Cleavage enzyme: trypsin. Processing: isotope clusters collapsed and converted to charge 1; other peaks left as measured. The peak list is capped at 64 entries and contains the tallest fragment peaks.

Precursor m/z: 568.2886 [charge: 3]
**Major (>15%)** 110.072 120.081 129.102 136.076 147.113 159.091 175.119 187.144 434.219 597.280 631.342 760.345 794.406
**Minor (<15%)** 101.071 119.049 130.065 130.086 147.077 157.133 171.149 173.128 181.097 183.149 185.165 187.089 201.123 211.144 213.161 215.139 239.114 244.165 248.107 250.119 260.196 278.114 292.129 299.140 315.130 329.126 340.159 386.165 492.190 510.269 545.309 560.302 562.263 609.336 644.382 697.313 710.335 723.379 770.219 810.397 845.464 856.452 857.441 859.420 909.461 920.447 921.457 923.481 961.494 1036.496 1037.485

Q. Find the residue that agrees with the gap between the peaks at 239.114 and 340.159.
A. A gap of 101.045 fits threonine (T), residue mass 101.048.

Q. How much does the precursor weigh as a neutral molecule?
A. Neutral mass = 3 × (m/z − 1.00728) = 1701.844 Da.

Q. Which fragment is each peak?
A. 136.076: Y immonium | 159.091: W immonium | 631.342: y6 | 129.102: y1-H2O | 147.113: y1 | 110.072: H immonium | 794.406: y7 | 723.379: b7 | 130.086: y1-NH3 | 239.114: b2 | 609.336: b6 | 560.302: y5 | 315.130: ANE internal | 510.269: b5 | 909.461: b8 | 340.159: b3 | 386.165: ANEA internal

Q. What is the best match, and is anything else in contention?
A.
  THTLGVNWYANEAVK 0.99

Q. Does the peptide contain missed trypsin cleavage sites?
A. The peptide contains none.